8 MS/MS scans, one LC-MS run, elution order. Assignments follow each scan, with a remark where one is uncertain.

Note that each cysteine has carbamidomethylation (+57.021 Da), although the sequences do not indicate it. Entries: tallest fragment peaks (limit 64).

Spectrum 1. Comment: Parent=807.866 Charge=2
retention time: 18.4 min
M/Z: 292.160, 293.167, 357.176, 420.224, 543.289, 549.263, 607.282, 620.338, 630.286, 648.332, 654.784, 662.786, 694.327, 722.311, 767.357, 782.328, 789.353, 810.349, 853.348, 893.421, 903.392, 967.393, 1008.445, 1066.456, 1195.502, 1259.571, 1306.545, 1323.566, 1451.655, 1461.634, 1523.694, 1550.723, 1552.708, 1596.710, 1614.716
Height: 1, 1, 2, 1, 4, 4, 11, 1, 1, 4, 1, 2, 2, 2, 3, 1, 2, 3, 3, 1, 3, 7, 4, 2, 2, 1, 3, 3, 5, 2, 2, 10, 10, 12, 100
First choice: YKQEVNMDPM(ox)STR - 99%
Ions assigned: y5+ 607.282, y6+ 722.311, y7+ 853.348, y8+ 967.393, y9+ 1066.456, y10+ 1195.502, y11+ 1323.566, y12+ 1451.655, b2+ 292.160, b3+ 420.224, b4+ 549.263, b5+ 648.332, b7+ 893.421, b8+ 1008.445, y5-CH4SO+ 543.289, y7-CH4SO+ 789.353, y8-CH4SO+ 903.392, y11-CH4SO+ 1259.571, y11-NH3+ 1306.545, a5+ 620.338, prec+ 1614.716, int QEV 357.176

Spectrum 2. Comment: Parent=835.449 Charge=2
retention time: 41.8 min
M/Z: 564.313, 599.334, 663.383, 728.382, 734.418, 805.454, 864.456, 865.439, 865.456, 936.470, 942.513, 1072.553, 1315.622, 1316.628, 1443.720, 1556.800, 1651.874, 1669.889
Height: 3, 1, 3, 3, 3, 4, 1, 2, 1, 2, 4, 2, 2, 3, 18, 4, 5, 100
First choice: LLKEDEHAAVFLER - 99%
Ions assigned: y4+ 564.313, y5+ 663.383, y6+ 734.418, y7+ 805.454, y8+ 942.513, y11+ 1315.622, y12+ 1443.720, y13+ 1556.800, b5+ 599.334, b6+ 728.382, b7+ 865.439, b8+ 936.470, prec+ 1669.889, y11+ 13C 1316.628

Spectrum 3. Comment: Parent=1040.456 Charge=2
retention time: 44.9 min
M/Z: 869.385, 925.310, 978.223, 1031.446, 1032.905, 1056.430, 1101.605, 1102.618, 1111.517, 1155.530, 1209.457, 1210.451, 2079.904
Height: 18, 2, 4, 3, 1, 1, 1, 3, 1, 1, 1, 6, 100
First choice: YKDQWYGDCTSIDSSVR - 60% / something else - 40%
Ions assigned: b8+ 1056.430, prec-H2O++ 1031.446, prec+ 2079.904

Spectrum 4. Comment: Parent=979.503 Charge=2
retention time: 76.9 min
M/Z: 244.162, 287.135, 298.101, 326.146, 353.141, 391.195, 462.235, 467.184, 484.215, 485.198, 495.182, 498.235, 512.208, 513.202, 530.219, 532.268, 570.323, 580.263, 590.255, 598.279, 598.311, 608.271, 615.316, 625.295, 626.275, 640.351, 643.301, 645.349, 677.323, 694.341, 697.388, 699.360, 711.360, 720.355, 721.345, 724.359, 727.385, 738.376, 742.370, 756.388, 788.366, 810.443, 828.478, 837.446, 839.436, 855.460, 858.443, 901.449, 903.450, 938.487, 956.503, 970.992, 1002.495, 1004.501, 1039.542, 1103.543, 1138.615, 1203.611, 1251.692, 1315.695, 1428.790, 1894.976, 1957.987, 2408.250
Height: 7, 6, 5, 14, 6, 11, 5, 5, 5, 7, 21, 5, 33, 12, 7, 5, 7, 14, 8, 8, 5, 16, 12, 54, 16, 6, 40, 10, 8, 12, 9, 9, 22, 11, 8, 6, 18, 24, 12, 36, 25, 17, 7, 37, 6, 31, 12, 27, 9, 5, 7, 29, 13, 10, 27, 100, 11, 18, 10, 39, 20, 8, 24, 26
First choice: GTGQGELLVTTLYYAM(ox)PK - 99%
Ions assigned: y2+ 244.162, y3+ 391.195, y4+ 462.235, y5+ 625.295, y6+ 788.366, y7+ 901.449, y8+ 1002.495, y9+ 1103.543, y11+ 1315.695, y12+ 1428.790, b6+ 530.219, b7+ 643.301, b8+ 756.388, b9+ 855.460, b10+ 956.503, y5-NH3+ 608.271, y10-CH4SO+ 1138.615, y11-CH4SO+ 1251.692, b4-H2O+ 326.146, b6-H2O+ 512.208, b6-NH3+ 513.202, b7-NH3+ 626.275, b8-H2O+ 738.376, b9-H2O+ 837.446, b10-H2O+ 938.487, b11-H2O+ 1039.542, prec-NH3++ 970.992, prec+ 1957.987, int TGQ 287.135

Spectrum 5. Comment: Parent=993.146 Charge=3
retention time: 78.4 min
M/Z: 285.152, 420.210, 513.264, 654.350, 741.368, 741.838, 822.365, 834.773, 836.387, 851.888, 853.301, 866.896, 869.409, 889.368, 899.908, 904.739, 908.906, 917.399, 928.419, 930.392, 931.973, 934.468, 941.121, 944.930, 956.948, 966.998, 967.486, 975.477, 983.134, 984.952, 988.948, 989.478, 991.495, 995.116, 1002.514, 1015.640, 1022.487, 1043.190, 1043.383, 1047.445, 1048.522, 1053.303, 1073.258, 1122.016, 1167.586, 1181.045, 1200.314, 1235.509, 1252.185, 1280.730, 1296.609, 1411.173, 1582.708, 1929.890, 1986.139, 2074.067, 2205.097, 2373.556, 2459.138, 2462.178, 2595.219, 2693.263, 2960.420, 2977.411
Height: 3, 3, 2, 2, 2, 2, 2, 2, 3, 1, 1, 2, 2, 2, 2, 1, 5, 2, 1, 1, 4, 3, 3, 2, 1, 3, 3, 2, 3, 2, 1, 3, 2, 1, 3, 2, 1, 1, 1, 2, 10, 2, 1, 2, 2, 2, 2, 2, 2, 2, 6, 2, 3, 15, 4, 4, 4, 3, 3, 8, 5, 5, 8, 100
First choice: GVGATEEEMAAAQHVTSFLGGGSATVVSEGK - 90%
Ions assigned: y4+ 420.210, y10+ 934.468, y11+ 991.495, y12+ 1048.522, y22+ 2074.067, y23+ 2205.097, y24++ 1167.586, y26++ 1296.609, y27+ 2693.263, y29++ 1411.173, b4+ 285.152, b16+ 1582.708, b18++ 908.906, b19+ 1929.890, b21++ 1022.487, b26+ 2459.138, b18-H2O++ 899.908, b19-NH3++ 956.948, b20-H2O++ 984.952, prec+ 2977.411

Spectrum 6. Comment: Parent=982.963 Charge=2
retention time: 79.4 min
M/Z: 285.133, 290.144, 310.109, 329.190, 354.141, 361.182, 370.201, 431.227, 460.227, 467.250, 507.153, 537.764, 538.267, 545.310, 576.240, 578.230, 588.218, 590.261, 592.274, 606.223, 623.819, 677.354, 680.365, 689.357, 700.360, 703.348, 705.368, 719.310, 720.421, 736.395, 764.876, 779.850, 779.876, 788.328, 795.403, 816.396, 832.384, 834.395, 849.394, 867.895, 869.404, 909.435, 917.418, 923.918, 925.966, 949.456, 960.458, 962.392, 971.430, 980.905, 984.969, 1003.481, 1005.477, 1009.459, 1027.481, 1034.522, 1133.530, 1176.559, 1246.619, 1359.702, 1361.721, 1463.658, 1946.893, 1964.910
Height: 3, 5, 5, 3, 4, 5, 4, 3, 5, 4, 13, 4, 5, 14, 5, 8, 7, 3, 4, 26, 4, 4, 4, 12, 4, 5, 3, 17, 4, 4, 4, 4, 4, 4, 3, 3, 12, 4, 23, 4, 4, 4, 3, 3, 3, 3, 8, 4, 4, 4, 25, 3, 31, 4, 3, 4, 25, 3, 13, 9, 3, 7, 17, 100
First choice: EMDMVLLQGVCGSAIADR - 99%
Ions assigned: y2+ 290.144, y3+ 361.182, y5+ 545.310, y7+ 689.357, y8+ 849.394, y10+ 1005.477, y11+ 1133.530, y12+ 1246.619, y12++ 623.819, y13+ 1359.702, y13++ 680.365, y15++ 795.403, b4+ 507.153, b5+ 606.223, b6+ 719.310, b7+ 832.384, b8+ 960.458, y17-H2O++ 909.435, b5-H2O+ 588.218, a5+ 578.230, prec+ 1964.910

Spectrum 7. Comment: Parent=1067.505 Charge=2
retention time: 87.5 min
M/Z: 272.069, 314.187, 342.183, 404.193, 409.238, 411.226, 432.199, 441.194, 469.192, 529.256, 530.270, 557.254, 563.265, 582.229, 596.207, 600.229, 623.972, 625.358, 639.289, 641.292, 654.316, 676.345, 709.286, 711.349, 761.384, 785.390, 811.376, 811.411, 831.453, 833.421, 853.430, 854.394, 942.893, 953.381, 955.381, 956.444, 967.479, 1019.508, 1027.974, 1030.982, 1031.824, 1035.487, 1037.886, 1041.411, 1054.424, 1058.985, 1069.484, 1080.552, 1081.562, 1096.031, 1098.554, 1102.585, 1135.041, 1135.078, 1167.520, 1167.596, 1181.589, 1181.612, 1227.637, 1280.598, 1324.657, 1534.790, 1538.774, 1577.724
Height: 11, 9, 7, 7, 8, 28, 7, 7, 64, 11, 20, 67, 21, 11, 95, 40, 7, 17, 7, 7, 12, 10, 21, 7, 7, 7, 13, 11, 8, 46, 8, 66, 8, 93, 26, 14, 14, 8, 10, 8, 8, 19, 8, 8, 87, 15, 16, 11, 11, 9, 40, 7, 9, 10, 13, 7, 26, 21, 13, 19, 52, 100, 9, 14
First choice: (pyro)-QEEVMPLPEPEPVIECVR - 90%
Ions assigned: y4+ 563.265, y5+ 676.345, y9+ 1098.554, y11+ 1324.657, y13+ 1534.790, y14++ 833.421, b4+ 469.192, b5+ 600.229, y9-H2O+ 1080.552, y11-NH3++ 654.316, b5-H2O+ 582.229, a4+ 441.194, int MPL 342.183, y9-H2O+ 13C 1081.562

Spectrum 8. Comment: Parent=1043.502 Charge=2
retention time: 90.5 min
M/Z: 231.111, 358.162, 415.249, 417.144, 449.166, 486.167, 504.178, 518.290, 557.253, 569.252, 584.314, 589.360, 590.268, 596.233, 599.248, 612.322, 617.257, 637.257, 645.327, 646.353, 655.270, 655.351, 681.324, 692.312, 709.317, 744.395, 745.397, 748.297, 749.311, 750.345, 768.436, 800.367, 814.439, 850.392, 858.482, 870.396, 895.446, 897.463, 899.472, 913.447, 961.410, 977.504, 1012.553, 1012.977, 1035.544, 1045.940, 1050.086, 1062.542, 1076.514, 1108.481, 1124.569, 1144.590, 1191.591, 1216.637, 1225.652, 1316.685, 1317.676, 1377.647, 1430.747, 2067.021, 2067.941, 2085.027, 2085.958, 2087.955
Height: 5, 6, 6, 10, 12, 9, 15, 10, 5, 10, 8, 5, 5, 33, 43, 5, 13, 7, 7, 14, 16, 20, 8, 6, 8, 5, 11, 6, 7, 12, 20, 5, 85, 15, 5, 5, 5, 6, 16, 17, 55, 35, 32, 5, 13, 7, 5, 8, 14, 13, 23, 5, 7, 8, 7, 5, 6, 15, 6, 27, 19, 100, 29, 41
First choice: QSAMSIMNVFYPAGASGLNK - 90%
Ions assigned: y5+ 518.290, y7+ 646.353, y9+ 814.439, y10+ 977.504, y11+ 1124.569, y12++ 612.322
Likely also present: EYNTFITAETGLVGSSPAAR (2+, m/z 1042.52): y7+ 645.327, b5+ 655.270, y8+ 744.395, y12+ 1144.590, y14+ 1316.685

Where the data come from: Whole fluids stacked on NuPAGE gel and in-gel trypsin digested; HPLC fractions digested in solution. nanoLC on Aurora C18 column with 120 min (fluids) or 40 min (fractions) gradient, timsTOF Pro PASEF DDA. Enzyme used for proteolysis: trypsin. Tandem mass spectra were obtained on timsTOF Pro.